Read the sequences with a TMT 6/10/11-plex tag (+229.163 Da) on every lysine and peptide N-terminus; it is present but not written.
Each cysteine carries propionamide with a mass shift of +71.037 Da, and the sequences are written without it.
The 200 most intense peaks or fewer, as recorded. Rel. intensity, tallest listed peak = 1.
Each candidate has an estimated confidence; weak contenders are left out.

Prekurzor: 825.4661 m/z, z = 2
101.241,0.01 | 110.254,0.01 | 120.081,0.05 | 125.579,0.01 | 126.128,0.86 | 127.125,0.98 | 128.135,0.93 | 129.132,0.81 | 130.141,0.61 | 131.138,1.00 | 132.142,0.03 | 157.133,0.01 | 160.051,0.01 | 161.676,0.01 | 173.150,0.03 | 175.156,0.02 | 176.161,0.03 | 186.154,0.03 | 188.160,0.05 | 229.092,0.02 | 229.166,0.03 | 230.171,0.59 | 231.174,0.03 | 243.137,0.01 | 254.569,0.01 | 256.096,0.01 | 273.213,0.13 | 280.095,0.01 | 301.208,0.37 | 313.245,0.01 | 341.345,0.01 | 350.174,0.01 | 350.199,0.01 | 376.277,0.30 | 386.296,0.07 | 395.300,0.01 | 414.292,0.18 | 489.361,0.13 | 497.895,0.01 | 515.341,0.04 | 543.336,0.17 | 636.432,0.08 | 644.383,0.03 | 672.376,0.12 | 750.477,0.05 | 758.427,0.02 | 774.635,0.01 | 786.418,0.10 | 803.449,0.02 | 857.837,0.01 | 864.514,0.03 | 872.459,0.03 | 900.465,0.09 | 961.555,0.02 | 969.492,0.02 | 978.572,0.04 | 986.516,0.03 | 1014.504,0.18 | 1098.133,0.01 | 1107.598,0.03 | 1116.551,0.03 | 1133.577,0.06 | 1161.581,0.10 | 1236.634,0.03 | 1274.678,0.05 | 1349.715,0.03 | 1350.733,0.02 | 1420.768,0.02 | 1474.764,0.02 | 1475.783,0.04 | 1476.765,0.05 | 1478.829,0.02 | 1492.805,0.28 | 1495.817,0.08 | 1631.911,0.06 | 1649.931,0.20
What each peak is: 376.28 y1, 489.36 y2, 636.43 y3, 750.48 y4, 864.51 y5, 978.57 y6, 1107.60 y7, 1236.63 y8, 1349.72 y9, 301.21 b1, 414.29 b2, 543.34 b3, 672.38 b4, 786.42 b5, 900.47 b6, 1014.50 b7, 1161.58 b8, 1274.68 b9, 273.21 a1, 386.30 a2, 515.34 a3, 644.38 a4, 758.43 a5, 986.52 a7, 1133.58 a8, 1649.93 parent, 229.09 internal-NN, 120.08 imm F, 230.17 whole tag, 126.13 tag reporter, 127.13 tag reporter, 128.14 tag reporter, 129.13 tag reporter, 130.14 tag reporter, 131.14 tag reporter, 132.14 tag reporter iso1, 231.17 whole tag iso1
Interpretation: AIEENNNFIK
Certainty: secure, 99%
Chemical formula: C68[13C]8H122N16[15N]2O22; Monoisotopic mass: 1648.9190 Da; Intensity explained: 89%; Backbone bonds with an ion: 9 of 9; From protein: Stathmin-4 (Stmn4, P63042); Residues: 130-139; Observed mass: 1648.918 Da; Order taken from the database: none

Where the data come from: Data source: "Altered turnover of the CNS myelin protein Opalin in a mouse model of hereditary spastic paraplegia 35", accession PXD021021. The sample comes from Mus musculus. Recorded for this sample: material: brain myelin; mixed conditions: wild type and FA2H knockout at 6, 13 and 17 months. Protease used: trypsin. Instrument of acquisition: LTQ Orbitrap Velos. Peaks come from MaxQuant's processed lists, in which most multiply charged fragments are given as 1+.